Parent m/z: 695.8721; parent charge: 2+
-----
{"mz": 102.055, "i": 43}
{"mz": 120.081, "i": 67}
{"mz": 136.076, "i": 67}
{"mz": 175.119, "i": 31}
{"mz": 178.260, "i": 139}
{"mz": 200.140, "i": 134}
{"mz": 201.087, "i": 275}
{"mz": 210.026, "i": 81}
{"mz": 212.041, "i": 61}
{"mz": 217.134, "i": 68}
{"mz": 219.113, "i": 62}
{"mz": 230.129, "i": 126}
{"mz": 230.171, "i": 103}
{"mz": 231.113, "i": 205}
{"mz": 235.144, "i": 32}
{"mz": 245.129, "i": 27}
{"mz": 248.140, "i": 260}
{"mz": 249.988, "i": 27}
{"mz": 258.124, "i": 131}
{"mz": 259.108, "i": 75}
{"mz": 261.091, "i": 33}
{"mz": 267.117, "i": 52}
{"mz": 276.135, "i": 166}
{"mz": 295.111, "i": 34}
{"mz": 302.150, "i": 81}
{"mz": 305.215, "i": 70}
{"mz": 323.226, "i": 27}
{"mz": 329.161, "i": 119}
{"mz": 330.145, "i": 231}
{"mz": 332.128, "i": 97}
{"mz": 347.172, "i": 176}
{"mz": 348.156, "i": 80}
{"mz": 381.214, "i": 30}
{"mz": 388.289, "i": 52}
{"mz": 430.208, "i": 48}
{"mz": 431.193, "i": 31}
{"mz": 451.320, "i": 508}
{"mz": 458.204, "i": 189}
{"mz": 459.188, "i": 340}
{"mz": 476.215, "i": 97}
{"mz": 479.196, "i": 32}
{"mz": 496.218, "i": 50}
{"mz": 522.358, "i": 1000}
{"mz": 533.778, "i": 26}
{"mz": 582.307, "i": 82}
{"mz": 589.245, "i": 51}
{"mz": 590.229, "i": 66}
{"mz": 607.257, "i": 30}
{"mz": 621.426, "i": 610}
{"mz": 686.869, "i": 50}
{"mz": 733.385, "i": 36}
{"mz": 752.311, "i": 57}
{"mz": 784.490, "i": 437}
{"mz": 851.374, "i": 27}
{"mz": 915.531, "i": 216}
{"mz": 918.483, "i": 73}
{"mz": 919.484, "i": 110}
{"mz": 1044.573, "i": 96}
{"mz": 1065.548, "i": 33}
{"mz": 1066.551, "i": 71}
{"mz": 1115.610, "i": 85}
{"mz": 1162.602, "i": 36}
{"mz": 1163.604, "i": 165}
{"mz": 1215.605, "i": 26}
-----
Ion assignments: y1 +K(+304.21) at 451.320; y2 +A at 522.358; y3 +V at 621.426; y4 +Y at 784.490; y5 +M at 915.531; y6 +E at 1044.573; y7 +A at 1115.610; b2 +QF at 276.135; b3 +A at 347.172; b4 +E at 476.215; b5 +M at 607.257; b2-H2O at 258.124; b2-NH3 at 259.108; b3-H2O at 329.161; b3-NH3 at 330.145; b4-H2O at 458.204; b4-NH3 at 459.188; b5-H2O at 589.245; b5-NH3 at 590.229; b6-H2O at 752.311; b7-H2O at 851.374; a2 at 248.140; prec-H2O++ at 686.869; internal AE at 201.087; internal FA at 219.113; internal EM at 261.091; internal MY-CO at 267.117; internal MY at 295.111; internal AEM at 332.128; internal FAE at 348.156; internal FAEM at 479.196; imm. E at 102.055; imm. F at 120.081; imm. Y at 136.076; cleaved tag at 305.215
Plausible peptides:
1. QFAEMYVAK(+304.21) (very strong)
Molecular formula: C58[13C]7H100N12[15N]2O17S
Error: +0.7 ppm
Explained intensity: 75%
Bonds covered: 7 of 8
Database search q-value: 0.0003
Protein's organism: Mus musculus
Precursor neutral mass: 1389.730 Da
Residues whose order the peaks leave open: Q1-F2

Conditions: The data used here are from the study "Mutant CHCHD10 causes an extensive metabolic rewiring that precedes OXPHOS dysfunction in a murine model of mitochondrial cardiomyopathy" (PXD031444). Source species: Mus musculus. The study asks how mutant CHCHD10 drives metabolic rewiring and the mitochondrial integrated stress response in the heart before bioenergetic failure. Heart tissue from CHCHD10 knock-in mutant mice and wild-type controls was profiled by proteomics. The sample: material: heart. Digested with trypsin. Acquired on Orbitrap Fusion Lumos with HCD.